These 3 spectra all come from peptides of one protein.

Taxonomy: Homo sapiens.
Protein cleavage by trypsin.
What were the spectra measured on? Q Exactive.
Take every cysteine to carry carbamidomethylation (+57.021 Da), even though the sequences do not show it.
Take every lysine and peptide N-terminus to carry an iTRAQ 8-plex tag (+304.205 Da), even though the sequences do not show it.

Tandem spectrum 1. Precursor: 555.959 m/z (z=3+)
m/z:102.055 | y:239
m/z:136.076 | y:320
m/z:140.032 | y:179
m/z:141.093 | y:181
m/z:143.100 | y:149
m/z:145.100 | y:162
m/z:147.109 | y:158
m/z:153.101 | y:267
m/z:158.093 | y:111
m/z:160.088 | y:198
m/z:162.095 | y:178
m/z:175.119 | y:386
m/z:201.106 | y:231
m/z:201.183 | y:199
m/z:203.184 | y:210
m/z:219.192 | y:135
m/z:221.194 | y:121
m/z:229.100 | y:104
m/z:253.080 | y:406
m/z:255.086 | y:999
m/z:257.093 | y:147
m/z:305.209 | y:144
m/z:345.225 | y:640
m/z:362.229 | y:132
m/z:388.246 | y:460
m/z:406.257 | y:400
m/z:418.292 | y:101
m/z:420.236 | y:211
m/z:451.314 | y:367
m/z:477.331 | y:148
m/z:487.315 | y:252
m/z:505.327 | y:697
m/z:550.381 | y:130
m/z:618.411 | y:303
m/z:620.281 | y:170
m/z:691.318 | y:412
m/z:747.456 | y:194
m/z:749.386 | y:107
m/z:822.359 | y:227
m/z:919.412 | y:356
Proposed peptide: TVIEPMACDGLR [0.99]
Annotation: 102.055 immonium E | 158.093 y1-NH3 | 175.119 y1 | 201.106 PM-CO internal | 229.100 PM internal | 345.225 y3 | 406.257 b1 | 477.331 a2 | 487.315 b2-H2O | 505.327 b2 | 618.411 b3 | 620.281 y5 | 691.318 y6 | 747.456 b4 | 822.359 y7 | 919.412 y8

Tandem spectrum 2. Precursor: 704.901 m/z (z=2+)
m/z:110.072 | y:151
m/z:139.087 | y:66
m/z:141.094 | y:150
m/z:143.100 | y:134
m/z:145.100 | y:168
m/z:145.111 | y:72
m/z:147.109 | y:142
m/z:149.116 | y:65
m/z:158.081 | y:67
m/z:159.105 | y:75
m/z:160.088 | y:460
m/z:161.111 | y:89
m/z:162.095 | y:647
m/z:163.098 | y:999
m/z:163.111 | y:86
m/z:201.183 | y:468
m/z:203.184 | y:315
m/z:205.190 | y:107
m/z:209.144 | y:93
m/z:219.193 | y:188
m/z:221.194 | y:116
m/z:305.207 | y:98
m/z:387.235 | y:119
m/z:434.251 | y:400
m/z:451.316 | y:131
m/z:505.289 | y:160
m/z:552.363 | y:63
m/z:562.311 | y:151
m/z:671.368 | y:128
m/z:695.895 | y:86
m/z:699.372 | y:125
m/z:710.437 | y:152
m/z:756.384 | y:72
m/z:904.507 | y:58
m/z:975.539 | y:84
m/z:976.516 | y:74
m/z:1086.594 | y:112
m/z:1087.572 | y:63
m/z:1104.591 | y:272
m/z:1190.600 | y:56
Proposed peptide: EAGHGTTK [0.99]
Annotation: 110.072 immonium H | 434.251 b1 | 451.316 y1 | 505.289 b2 | 552.363 y2 | 562.311 b3 | 695.895 prec-H2O^2 | 699.372 b4 | 710.437 y4 | 756.384 b5 | 904.507 y6 | 975.539 y7

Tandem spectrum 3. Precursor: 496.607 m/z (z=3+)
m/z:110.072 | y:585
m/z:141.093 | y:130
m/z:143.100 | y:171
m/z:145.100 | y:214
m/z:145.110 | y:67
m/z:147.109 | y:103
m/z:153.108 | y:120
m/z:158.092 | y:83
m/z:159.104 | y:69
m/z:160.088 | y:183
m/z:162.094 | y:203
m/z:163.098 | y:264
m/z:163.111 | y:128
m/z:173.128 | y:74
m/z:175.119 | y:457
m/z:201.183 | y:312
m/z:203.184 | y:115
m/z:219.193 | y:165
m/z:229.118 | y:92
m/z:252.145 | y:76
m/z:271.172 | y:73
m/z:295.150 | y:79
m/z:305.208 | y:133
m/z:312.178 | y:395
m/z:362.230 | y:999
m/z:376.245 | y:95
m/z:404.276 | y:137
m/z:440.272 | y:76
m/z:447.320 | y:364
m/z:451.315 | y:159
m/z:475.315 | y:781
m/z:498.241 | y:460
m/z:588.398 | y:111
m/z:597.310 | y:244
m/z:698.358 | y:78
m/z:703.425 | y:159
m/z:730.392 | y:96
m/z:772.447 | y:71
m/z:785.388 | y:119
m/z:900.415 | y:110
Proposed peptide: GIIDSTVGEHR [0.99]
Annotation: 110.072 immonium H | 158.092 y1-NH3 | 175.119 y1 | 229.118 ID internal | 295.150 y2-NH3 | 312.178 y2 | 362.230 b1 | 447.320 a2 | 475.315 b2 | 498.241 y4 | 588.398 b3 | 597.310 y5 | 698.358 y6 | 703.425 b4 | 772.447 b5-H2O | 785.388 y7 | 900.415 y8

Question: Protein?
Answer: Plasma membrane calcium-transporting ATPase 4 (ATP2B4, P23634).

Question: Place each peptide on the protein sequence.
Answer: TVIEPMACDGLR (625-636), GIIDSTVGEHR (767-777), EAGHGTTK (1059-1066).

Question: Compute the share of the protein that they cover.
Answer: 31/1241 residues (2%).